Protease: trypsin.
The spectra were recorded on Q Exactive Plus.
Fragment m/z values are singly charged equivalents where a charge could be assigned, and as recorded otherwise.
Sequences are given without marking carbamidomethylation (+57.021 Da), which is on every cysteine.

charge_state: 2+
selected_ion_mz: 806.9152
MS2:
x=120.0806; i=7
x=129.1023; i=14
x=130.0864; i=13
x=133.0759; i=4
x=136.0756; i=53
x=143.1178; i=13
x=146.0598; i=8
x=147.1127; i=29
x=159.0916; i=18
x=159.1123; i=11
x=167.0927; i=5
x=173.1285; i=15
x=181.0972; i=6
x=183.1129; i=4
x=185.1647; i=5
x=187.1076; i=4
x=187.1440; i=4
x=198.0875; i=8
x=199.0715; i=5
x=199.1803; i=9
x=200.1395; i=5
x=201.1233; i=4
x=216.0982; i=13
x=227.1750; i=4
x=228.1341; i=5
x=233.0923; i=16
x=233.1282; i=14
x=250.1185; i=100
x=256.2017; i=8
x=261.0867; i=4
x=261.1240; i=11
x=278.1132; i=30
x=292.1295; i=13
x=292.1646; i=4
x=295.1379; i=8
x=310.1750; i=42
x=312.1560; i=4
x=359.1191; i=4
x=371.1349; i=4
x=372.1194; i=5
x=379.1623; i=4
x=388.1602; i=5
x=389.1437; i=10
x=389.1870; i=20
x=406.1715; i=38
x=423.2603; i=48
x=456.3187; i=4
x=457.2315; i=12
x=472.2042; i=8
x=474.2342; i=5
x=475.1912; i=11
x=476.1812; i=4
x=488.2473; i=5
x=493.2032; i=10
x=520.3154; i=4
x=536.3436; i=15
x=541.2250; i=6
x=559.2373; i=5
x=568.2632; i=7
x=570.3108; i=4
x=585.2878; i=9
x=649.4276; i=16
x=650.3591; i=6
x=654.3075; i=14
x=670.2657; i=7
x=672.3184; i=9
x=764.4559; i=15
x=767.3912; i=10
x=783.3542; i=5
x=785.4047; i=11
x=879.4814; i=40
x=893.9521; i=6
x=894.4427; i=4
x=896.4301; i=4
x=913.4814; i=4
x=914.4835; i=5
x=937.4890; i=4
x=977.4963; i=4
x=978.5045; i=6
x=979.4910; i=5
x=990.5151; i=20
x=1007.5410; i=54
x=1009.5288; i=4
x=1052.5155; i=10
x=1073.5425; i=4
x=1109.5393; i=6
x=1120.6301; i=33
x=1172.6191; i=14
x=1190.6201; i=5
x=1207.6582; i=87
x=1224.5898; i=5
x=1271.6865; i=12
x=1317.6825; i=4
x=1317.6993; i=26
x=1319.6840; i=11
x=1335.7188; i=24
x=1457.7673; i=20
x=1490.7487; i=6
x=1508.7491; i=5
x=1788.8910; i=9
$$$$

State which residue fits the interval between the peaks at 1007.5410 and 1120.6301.
Gap of 113.0891 observed, consistent with residue mass 113.0841 for leucine or isoleucine (L/I).

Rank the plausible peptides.
NYQSLQDDLILYK
Probability: 99%
Alternatives: nothing close

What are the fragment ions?
y1-H2O = 129.1023, y1-NH3 = 130.0864, Imm-Y = 136.0756, y1 = 147.1127, int. SL-CO = 173.1285, int. SL-H2O = 183.1129, int. QS-H2O = 198.0875, int. LI-CO = 199.1803, int. SL = 201.1233, int. QS = 216.0982, int. LI = 227.1750, a2 = 250.1185, b2-NH3 = 261.0867, b2 = 278.1132, int. YQ = 292.1295, y2-H2O = 292.1646, y2 = 310.1750, int. QDD = 359.1191, int. YQS = 379.1623, b3-H2O = 388.1602, b3-NH3 = 389.1437, b3 = 406.1715, y3 = 423.2603, int. DDLI = 457.2315, int. LQDD = 472.2042, b4-H2O = 475.1912, b4-NH3 = 476.1812, b4 = 493.2032, y4 = 536.3436, y5 = 649.4276, y6 = 764.4559, y7 = 879.4814, y8-NH3 = 990.5151, y8 = 1007.5410, y9 = 1120.6301, y10-NH3 = 1190.6201, y10 = 1207.6582, y11-H2O = 1317.6993, y11 = 1335.7188

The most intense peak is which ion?
At m/z 250.1185: a2, corresponding to the first 2 residues (NY), charge 1+, minus CO.

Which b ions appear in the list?
b2, b3 and b4.

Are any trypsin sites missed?
No, none.

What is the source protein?
S1/P1 Nuclease (SAMN05444388_110104, A0A1M5SRC4), residues 303 to 315.